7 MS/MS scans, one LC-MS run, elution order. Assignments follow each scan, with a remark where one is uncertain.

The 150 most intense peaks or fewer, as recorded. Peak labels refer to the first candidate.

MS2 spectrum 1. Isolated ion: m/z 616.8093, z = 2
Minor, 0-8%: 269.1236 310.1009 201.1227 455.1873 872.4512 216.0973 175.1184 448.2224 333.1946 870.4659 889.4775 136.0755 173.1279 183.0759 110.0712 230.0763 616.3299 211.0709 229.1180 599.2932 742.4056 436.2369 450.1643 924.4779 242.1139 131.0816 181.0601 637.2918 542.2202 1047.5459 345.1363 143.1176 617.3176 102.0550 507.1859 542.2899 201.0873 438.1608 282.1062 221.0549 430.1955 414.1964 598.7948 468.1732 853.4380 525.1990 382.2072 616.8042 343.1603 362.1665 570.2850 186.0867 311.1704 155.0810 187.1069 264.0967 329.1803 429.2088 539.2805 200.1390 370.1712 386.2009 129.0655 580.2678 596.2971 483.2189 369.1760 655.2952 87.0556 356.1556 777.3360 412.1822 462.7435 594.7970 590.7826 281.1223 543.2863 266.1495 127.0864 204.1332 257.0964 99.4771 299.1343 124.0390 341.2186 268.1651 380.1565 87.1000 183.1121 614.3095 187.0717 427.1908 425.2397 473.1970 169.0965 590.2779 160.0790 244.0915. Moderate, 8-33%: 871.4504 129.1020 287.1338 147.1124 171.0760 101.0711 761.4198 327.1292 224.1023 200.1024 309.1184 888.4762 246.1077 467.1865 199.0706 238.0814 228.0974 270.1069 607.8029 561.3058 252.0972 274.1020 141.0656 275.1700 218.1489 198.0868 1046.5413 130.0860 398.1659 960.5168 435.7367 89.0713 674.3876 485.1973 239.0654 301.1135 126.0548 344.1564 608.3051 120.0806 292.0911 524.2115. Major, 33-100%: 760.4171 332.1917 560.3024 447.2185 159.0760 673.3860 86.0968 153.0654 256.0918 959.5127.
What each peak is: 147.1124 (y(1) +K), 218.1489 (y(2) +A), 275.1700 (y(3) +G), 332.1917 (y(4) +G), 447.2185 (y(5) +D), 560.3024 (y(6) +I), 673.3860 (y(7) +I), 760.4171 (y(8) +S), 888.4762 (y(9) +Q), 959.5127 (y(10) +A), 1046.5413 (y(11) +S), 187.0717 (b(1) +(cam)-E), 274.1020 (b(2) +S), 345.1363 (b(3) +A), 473.1970 (b(4) +Q), 129.1020 (y(1)-H2O), 130.0860 (y(1)-NH3), 200.1390 (y(2)-H2O), 201.1227 (y(2)-NH3), 429.2088 (y(5)-H2O), 430.1955 (y(5)-NH3), 542.2899 (y(6)-H2O), 742.4056 (y(8)-H2O), 870.4659 (y(9)-H2O), 871.4504 (y(9)-NH3), 435.7367 (y(9)-H2O++), 256.0918 (b(2)-H2O), 327.1292 (b(3)-H2O), 455.1873 (b(4)-H2O), 542.2202 (b(5)-H2O), 159.0760 (a(1)), 246.1077 (a(2)), 607.8029 (prec-H2O++), 616.8042 (prec++), 129.0655 (internal-GA), 186.0867 (internal-GGA), 198.0868 (internal-QS-H2O), 200.1024 (internal-AQ), 216.0973 (internal-QS), 229.1180 (internal-ID), 230.0763 (internal-DGG), 269.1236 (internal-SAQ-H2O), 287.1338 (internal-SAQ), 301.1135 (internal-DGGA), 311.1704 (internal-QSI-H2O), 329.1803 (internal-QSI), 343.1603 (internal-IDGG), 86.0968 (L/I immonium), 101.0711 (Q immonium), 102.0550 (E immonium), 87.1000 (L/I immonium isotope), 160.0790 (a(1) isotope), 257.0964 (b(2)-H2O isotope), 333.1946 (y(4) isotope), 436.2369 (y(9)-H2O++ isotope), 448.2224 (y(5) isotope), 561.3058 (y(6) isotope), 608.3051 (prec-H2O++ isotope), 674.3876 (y(7) isotope), 761.4198 (y(8) isotope), 872.4512 (y(9)-NH3 isotope), 889.4775 (y(9) isotope), 960.5168 (y(10) isotope), 1047.5459 (y(11) isotope)
ID: (cam)-ESAQSIIDGGAK (prob. 0.70) or E(cam)SAQSIIDGGAK (prob. 0.20)
Too few site-determining ions to place the modification firmly.

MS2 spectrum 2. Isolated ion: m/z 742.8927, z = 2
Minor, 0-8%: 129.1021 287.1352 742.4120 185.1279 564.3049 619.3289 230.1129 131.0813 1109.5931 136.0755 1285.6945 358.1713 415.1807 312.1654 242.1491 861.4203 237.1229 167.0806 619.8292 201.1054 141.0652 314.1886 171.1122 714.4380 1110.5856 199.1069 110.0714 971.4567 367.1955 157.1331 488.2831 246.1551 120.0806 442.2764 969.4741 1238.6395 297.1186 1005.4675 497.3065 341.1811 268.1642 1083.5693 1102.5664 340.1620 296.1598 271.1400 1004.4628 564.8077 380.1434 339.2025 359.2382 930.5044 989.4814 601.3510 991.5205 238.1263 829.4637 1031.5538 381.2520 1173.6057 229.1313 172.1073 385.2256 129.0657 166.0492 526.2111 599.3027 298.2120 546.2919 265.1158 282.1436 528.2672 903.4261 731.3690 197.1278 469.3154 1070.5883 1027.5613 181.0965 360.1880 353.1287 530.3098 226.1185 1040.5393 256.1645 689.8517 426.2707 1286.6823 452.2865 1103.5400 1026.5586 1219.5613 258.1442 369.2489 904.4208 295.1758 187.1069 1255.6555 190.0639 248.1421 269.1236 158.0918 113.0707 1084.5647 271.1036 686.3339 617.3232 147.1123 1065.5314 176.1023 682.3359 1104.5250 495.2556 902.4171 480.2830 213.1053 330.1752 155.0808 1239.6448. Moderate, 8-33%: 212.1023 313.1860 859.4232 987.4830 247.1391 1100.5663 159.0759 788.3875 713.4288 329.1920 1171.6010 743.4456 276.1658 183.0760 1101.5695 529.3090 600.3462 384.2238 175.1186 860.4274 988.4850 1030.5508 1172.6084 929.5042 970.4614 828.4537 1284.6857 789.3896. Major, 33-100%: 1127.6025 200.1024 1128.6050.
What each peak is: 175.1186 (y(1) +R), 246.1551 (y(2) +A), 359.2382 (y(3) +L), 488.2831 (y(4) +E), 617.3232 (y(5) +E), 731.3690 (y(6) +N), 788.3875 (y(7) +G), 859.4232 (y(8) +A), 987.4830 (y(9) +Q), 1100.5663 (y(10) +L), 1171.6010 (y(11) +A), 1284.6857 (y(12) +L), 200.1024 (b(2) +AQ), 313.1860 (b(3) +L), 384.2238 (b(4) +A), 497.3065 (b(5) +L), 1238.6395 (b(12)), 158.0918 (y(1)-NH3), 229.1313 (y(2)-NH3), 969.4741 (y(9)-H2O), 970.4614 (y(9)-NH3), 183.0760 (b(2)-NH3), 295.1758 (b(3)-H2O), 296.1598 (b(3)-NH3), 367.1955 (b(4)-NH3), 480.2830 (b(5)-NH3), 172.1073 (a(2)), 469.3154 (a(5)), 298.2120 (internal-LAL), 426.2707 (internal-QLAL), 201.1054 (b(2) isotope), 314.1886 (b(3) isotope), 385.2256 (b(4) isotope), 789.3896 (y(7) isotope), 860.4274 (y(8) isotope), 971.4567 (y(9)-NH3 isotope), 988.4850 (y(9) isotope), 989.4814 (y(9) 2nd isotope), 1101.5695 (y(10) isotope), 1102.5664 (y(10) 2nd isotope), 1172.6084 (y(11) isotope), 1173.6057 (y(11) 2nd isotope), 1239.6448 (b(12) isotope), 1285.6945 (y(12) isotope)
ID: AQLALQAGNEELAR isolated at M+1 (prob. 0.90)

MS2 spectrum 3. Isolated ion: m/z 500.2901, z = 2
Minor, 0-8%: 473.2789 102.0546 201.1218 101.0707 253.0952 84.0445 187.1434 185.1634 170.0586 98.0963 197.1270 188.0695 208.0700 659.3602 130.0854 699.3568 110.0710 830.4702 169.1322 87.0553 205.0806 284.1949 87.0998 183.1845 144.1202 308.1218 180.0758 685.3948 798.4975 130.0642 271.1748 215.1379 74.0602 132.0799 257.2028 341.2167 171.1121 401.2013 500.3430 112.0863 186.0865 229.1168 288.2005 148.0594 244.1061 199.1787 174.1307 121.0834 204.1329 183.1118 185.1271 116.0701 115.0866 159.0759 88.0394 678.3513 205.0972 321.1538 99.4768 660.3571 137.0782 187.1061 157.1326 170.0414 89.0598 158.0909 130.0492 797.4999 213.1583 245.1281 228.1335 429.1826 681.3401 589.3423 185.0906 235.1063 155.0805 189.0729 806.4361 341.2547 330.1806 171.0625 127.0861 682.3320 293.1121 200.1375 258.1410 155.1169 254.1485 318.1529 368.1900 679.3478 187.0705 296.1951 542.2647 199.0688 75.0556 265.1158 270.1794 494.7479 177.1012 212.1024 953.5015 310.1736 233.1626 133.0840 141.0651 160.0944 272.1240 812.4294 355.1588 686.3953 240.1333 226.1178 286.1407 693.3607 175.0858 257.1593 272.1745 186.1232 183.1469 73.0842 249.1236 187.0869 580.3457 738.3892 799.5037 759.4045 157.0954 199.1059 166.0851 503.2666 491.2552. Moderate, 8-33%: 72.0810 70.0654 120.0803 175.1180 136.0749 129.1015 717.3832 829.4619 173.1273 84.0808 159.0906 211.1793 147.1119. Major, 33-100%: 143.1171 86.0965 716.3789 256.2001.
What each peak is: 175.1180 (y(1) +R), 288.2005 (y(2) +I), 473.2789 (y(4) +GQ), 659.3602 (y(5) +W), 330.1806 (y(5)++), 716.3789 (y(6) +G), 829.4619 (y(7) +I), 171.1121 (b(1) +(cam)-L), 284.1949 (b(2) +I), 341.2167 (b(3) +G), 158.0909 (y(1)-NH3), 271.1748 (y(2)-NH3), 699.3568 (y(6)-NH3), 812.4294 (y(7)-NH3), 143.1171 (a(1)), 256.2001 (a(2)), 186.0865 (internal-GQ), 244.1061 (internal-GW), 429.1826 (internal-GWGQ), 84.0445 (Q-NH3 immonium), 86.0965 (L/I immonium), 101.0707 (Q immonium), 112.0863 (R-NH3 immonium), 159.0906 (W immonium), 87.0998 (L/I immonium isotope), 144.1202 (a(1) isotope), 160.0944 (W immonium isotope), 257.2028 (a(2) isotope), 717.3832 (y(6) isotope), 830.4702 (y(7) isotope)
ID: (cam)-LIGWGQIR (prob. 0.85) or something else (prob. 0.15)

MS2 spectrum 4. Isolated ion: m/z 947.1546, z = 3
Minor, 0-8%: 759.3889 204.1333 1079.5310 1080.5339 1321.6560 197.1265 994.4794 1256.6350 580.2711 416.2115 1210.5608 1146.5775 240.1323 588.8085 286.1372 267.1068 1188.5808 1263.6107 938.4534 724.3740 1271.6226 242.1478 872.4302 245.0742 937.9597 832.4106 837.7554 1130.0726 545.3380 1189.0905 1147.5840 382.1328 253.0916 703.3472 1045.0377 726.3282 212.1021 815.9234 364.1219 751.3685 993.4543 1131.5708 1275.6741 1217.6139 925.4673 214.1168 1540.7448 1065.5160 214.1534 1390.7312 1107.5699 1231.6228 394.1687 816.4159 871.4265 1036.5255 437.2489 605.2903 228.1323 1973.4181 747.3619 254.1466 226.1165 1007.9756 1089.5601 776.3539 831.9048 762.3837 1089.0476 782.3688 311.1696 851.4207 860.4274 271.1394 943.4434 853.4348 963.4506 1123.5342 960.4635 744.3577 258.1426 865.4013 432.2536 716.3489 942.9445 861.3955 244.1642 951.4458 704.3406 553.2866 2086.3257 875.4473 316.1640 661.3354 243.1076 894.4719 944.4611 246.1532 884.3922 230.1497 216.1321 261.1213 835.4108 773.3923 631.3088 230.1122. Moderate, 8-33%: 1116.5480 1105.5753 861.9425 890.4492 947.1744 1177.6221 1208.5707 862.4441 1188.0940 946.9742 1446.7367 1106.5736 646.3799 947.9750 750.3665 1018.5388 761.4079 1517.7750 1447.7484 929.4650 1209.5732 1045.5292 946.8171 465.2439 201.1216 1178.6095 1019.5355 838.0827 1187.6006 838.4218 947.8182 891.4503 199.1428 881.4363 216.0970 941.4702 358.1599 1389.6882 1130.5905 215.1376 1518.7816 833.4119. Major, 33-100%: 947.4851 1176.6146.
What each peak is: 246.1532 (y(2) +AR), 432.2536 (y(4) +SV), 545.3380 (y(5) +L), 646.3799 (y(6) +T), 761.4079 (y(7) +D), 890.4492 (y(8) +E), 1018.5388 (y(9) +K), 1105.5753 (y(10) +S), 553.2866 (y(10)++), 1176.6146 (y(11) +A), 588.8085 (y(11)++), 1275.6741 (y(12) +V), 1446.7367 (y(14) +GN), 1517.7750 (y(15) +A), 759.3889 (y(15)++), 815.9234 (y(16)++ +L), 937.9597 (y(18)++ +DE), 1045.0377 (y(20)++ +TI), 1130.0726 (y(22)++ +GL), 1187.6006 (y(23)++ +D), 837.7554 (y(24)+++ +H), 199.1428 (b(2) +VV), 465.2439 (b(4) +EH), 580.2711 (b(5) +D), 750.3665 (b(7) +GL), 851.4207 (b(8) +T), 1079.5310 (b(10) +ID), 1208.5707 (b(11) +E), 1321.6560 (b(12) +L), 661.3354 (b(12)++), 782.3688 (b(15)++ +AGN), 831.9048 (b(16)++ +V), 872.4302 (y(8)-H2O), 929.4650 (y(18)-NH3++), 1036.5255 (y(20)-NH3++), 1178.6095 (y(23)-H2O++), 833.4119 (b(8)-H2O), 716.3489 (b(14)-H2O++), 437.2489 (a(4)), 946.8171 (prec+++), 197.1265 (internal-LT-H2O), 201.1216 (internal-LS), 214.1168 (internal-NV), 215.1376 (internal-LT), 216.1321 (internal-SK), 230.1497 (internal-KE-CO), 240.1323 (internal-KE-H2O), 242.1478 (internal-LAG), 243.1076 (internal-AGN), 245.0742 (internal-DE), 253.0916 (internal-HD), 258.1426 (internal-KE), 267.1068 (internal-EH), 271.1394 (internal-GNV), 286.1372 (internal-DGL), 358.1599 (internal-IDE), 364.1219 (internal-EHD-H2O), 382.1328 (internal-EHD), 416.2115 (internal-ASKE), 751.3685 (b(7) isotope), 832.4106 (b(16)++ isotope), 838.0827 (y(24)+++ isotope), 838.4218 (y(24)+++ 2nd isotope), 891.4503 (y(8) isotope), 938.4534 (y(18)++ isotope), 1019.5355 (y(9) isotope), 1080.5339 (b(10) isotope), 1106.5736 (y(10) isotope), 1107.5699 (y(10) 2nd isotope), 1177.6221 (y(11) isotope), 1188.0940 (y(23)++ isotope), 1209.5732 (b(11) isotope), 1447.7484 (y(14) isotope), 1518.7816 (y(15) isotope)
ID: VVEHDGLTIDELAGNVASKEDTLSVAR isolated at M+1 (prob. 0.99)

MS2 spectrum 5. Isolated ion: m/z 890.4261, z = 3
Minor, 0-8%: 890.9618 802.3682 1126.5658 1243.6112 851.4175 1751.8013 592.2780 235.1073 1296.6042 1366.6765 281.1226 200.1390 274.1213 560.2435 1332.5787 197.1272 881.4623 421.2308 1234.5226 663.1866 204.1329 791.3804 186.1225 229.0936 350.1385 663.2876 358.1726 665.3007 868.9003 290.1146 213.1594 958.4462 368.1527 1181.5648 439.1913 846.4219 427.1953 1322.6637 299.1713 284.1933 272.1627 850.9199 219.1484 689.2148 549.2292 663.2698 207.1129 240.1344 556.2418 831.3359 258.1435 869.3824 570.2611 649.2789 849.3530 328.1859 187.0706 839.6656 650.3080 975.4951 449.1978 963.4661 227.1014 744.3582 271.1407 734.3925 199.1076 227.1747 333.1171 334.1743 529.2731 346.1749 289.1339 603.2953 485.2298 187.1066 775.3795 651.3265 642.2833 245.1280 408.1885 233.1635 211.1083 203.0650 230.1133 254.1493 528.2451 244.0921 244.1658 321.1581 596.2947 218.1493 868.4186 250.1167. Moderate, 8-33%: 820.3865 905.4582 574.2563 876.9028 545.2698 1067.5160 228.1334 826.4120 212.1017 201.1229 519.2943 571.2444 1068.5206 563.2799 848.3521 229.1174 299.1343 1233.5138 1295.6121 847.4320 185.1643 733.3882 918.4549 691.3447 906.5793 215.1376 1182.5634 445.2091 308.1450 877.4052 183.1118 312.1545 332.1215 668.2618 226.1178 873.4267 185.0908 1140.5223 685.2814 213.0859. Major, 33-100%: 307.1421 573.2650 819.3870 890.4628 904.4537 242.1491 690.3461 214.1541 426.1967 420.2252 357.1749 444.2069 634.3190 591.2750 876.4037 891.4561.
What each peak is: 307.1421 (y(2) +C(cam)K), 420.2252 (y(3) +I), 519.2943 (y(4) +V), 634.3190 (y(5) +D), 733.3882 (y(6) +V), 847.4320 (y(7) +N), 904.4537 (y(8) +G), 1067.5160 (y(9) +Y), 1181.5648 (y(10) +N), 1295.6121 (y(11) +N), 1751.8013 (y(17)), 876.4037 (y(17)++), 242.1491 (b(2) +(cam)-LA), 357.1749 (b(3) +D), 444.2069 (b(4) +S), 591.2750 (b(5) +F), 690.3461 (b(6) +V), 819.3870 (b(7) +E), 918.4549 (b(8) +V), 289.1339 (y(2)-H2O), 290.1146 (y(2)-NH3), 426.1967 (b(4)-H2O), 573.2650 (b(5)-H2O), 214.1541 (a(2)), 563.2799 (a(5)), 890.4628 (a(8)), 185.1643 (internal-VI-CO), 187.0706 (internal-AD), 197.1272 (internal-VP), 201.1229 (internal-VE-CO), 203.0650 (internal-DS), 207.1129 (internal-SF-CO), 211.1083 (internal-VE-H2O), 212.1017 (internal-PGG), 213.1594 (internal-VI), 229.0936 (internal-NN), 229.1174 (internal-VE), 235.1073 (internal-SF), 254.1493 (internal-VPG), 271.1407 (internal-GNV), 274.1213 (internal-IC(cam)), 299.1343 (internal-PGGS), 328.1859 (internal-VEV), 334.1743 (internal-SFV), 308.1450 (y(2) isotope), 421.2308 (y(3) isotope), 445.2091 (b(4) isotope), 592.2780 (b(5) isotope), 691.3447 (b(6) isotope), 734.3925 (y(6) isotope), 820.3865 (b(7) isotope), 876.9028 (y(17)++ isotope), 877.4052 (y(17)++ 2nd isotope), 905.4582 (y(8) isotope), 1068.5206 (y(9) isotope), 1296.6042 (y(11) isotope)
ID: (cam)-LADSFVEVPGGSSANNYGNVDVIC(cam)K (prob. 0.75) or something else (prob. 0.25)

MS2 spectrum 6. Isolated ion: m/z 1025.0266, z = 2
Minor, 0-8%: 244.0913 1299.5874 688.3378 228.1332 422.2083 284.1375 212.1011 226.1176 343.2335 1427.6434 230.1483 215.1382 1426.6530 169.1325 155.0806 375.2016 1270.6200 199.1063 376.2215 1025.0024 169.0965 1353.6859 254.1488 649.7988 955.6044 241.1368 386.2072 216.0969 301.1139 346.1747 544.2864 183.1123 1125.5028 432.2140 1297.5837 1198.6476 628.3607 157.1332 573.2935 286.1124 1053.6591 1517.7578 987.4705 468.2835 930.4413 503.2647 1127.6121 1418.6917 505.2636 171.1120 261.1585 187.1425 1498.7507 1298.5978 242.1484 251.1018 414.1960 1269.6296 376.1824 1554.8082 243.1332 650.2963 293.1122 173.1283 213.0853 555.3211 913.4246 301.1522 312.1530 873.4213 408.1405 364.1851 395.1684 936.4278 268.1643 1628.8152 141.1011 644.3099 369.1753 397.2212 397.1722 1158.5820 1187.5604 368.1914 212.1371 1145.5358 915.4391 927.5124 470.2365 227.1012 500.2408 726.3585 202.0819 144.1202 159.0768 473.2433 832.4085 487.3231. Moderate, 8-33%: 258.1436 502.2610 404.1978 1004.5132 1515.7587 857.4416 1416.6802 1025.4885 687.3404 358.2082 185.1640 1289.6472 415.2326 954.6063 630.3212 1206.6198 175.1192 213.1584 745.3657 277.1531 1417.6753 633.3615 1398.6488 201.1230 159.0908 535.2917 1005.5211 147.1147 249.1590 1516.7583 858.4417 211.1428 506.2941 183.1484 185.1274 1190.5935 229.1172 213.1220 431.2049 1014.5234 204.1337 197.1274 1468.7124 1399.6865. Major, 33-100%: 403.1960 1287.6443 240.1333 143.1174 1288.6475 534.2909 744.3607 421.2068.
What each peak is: 147.1147 (y(1) +K), 204.1337 (y(2) +G), 261.1585 (y(3) +G), 358.2082 (y(4) +P), 415.2326 (y(5) +G), 502.2610 (y(6) +S), 573.2935 (y(7) +A), 630.3212 (y(8) +G), 687.3404 (y(9) +G), 744.3607 (y(10) +G), 857.4416 (y(11) +L), 1004.5132 (y(12) +F), 1190.5935 (y(13) +W), 1287.6443 (y(14) +P), 1416.6802 (y(15) +E), 1515.7587 (y(16) +V), 171.1120 (b(1) +(cam)-L), 258.1436 (b(2) +S), 421.2068 (b(3) +Y), 534.2909 (b(4) +I), 633.3615 (b(5) +V), 726.3585 (y(10)-H2O), 1269.6296 (y(14)-H2O), 1270.6200 (y(14)-NH3), 240.1333 (b(2)-H2O), 403.1960 (b(3)-H2O), 143.1174 (a(1)), 230.1483 (a(2)), 506.2941 (a(4)), 155.0806 (internal-GP), 159.0768 (internal-AS), 185.1640 (internal-IV-CO), 199.1063 (internal-EP-CO), 201.1230 (internal-VE-CO), 212.1011 (internal-GPG), 213.1584 (internal-IV), 216.0969 (internal-GAS), 227.1012 (internal-EP), 228.1332 (internal-LGG), 229.1172 (internal-VE), 249.1590 (internal-YI-CO), 251.1018 (internal-SY), 277.1531 (internal-YI), 284.1375 (internal-PW), 346.1747 (internal-SYI-H2O), 364.1851 (internal-SYI), 375.2016 (internal-FLGG), 376.2215 (internal-YIV), 431.2049 (internal-PWF), 505.2636 (internal-YIVE), 544.2864 (internal-PWFL), 159.0908 (W immonium), 144.1202 (a(1) isotope), 241.1368 (b(2)-H2O isotope), 404.1978 (b(3)-H2O isotope), 422.2083 (b(3) isotope), 503.2647 (y(6) isotope), 535.2917 (b(4) isotope), 688.3378 (y(9) isotope), 745.3657 (y(10) isotope), 858.4417 (y(11) isotope), 1005.5211 (y(12) isotope), 1288.6475 (y(14) isotope), 1289.6472 (y(14) 2nd isotope), 1417.6753 (y(15) isotope), 1516.7583 (y(16) isotope), 1517.7578 (y(16) 2nd isotope)
ID: (cam)-LSYIVEPWFLGGGASGPGGK (prob. 0.90)

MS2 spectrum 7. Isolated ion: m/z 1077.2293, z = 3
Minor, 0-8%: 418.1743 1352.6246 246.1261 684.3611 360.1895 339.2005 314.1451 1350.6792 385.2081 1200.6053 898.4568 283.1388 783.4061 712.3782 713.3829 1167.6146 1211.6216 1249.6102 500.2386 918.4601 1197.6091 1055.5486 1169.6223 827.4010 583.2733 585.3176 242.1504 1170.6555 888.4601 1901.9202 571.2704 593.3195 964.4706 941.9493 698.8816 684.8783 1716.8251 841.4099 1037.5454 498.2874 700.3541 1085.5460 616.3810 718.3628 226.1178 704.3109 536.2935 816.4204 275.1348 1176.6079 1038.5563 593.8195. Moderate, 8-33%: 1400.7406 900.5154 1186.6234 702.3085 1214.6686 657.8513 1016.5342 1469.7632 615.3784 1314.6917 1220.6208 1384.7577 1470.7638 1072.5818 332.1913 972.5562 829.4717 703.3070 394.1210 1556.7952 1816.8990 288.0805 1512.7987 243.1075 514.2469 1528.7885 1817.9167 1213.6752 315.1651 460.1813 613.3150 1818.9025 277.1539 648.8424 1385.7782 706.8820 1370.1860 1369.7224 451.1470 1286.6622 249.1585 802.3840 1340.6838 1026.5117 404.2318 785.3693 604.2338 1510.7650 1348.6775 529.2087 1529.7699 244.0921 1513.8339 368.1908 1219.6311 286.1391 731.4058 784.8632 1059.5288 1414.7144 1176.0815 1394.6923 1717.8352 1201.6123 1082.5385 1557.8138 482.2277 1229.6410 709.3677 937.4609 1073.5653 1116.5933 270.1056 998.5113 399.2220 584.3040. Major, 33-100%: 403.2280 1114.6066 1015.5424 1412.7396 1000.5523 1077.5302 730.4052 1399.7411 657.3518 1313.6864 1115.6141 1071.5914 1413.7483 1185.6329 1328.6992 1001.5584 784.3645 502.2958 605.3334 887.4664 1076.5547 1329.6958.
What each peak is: 332.1913 (y(3) +QGK), 403.2280 (y(4) +A), 502.2958 (y(5) +V), 615.3784 (y(6) +L), 730.4052 (y(7) +D), 829.4717 (y(8) +V), 900.5154 (y(9) +A), 1015.5424 (y(10) +D), 1114.6066 (y(11) +V), 1213.6752 (y(12) +V), 1328.6992 (y(13) +D), 1399.7411 (y(14) +A), 1512.7987 (y(15) +L), 1816.8990 (y(18) +GSC(cam)), 277.1539 (b(2) +LY), 605.3334 (b(5) +TAR), 816.4204 (b(7) +PN), 887.4664 (b(8) +A), 1000.5523 (b(9) +I), 1071.5914 (b(10) +A), 536.2935 (b(10)++), 1185.6329 (b(11) +N), 593.3195 (b(11)++), 1313.6864 (b(12) +Q), 657.3518 (b(12)++), 1412.7396 (b(13) +V), 706.8820 (b(13)++), 1469.7632 (b(14) +G), 1556.7952 (b(15) +S), 1716.8251 (b(16) +C(cam)), 1200.6053 (b(23)++), 315.1651 (y(3)-NH3), 998.5113 (y(10)-NH3), 360.1895 (b(3)-H2O), 1167.6146 (b(11)-H2O), 648.8424 (b(12)-NH3++), 249.1585 (a(2)), 972.5562 (a(9)), 1384.7577 (a(13)), 243.1075 (internal-NQ), 283.1388 (internal-PNA), 286.1391 (internal-ADV), 314.1451 (internal-ANQ), 385.2081 (internal-ADVV), 399.2220 (internal-LADV), 418.1743 (internal-GSC(cam)L), 460.1813 (internal-C(cam)LAD), 404.2318 (y(4) isotope), 593.8195 (b(11)++ isotope), 616.3810 (y(6) isotope), 657.8513 (b(12)++ isotope), 731.4058 (y(7) isotope), 1001.5584 (b(9) isotope), 1115.6141 (y(11) isotope), 1214.6686 (y(12) isotope), 1314.6917 (b(12) isotope), 1329.6958 (y(13) isotope), 1400.7406 (y(14) isotope), 1413.7483 (b(13) isotope), 1470.7638 (b(14) isotope), 1717.8352 (b(16) isotope), 1817.9167 (y(18) isotope)
ID: LYTARPNAIANQVGSC(cam)LADVVDAVDLVAQGK isolated at M+1 (prob. 0.99)

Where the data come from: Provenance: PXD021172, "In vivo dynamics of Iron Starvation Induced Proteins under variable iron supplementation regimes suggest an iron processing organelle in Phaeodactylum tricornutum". Species sampled: Phaeodactylum tricornutum. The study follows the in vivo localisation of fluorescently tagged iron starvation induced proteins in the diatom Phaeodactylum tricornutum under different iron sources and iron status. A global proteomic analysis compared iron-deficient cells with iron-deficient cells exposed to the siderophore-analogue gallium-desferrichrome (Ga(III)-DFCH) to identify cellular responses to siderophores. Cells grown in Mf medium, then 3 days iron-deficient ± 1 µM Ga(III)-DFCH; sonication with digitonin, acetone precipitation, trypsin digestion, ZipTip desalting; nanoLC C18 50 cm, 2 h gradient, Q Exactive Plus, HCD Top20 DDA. Conditions of this sample: material: cells. The proteins were cleaved with trypsin. Acquisition was done on Q Exactive Plus.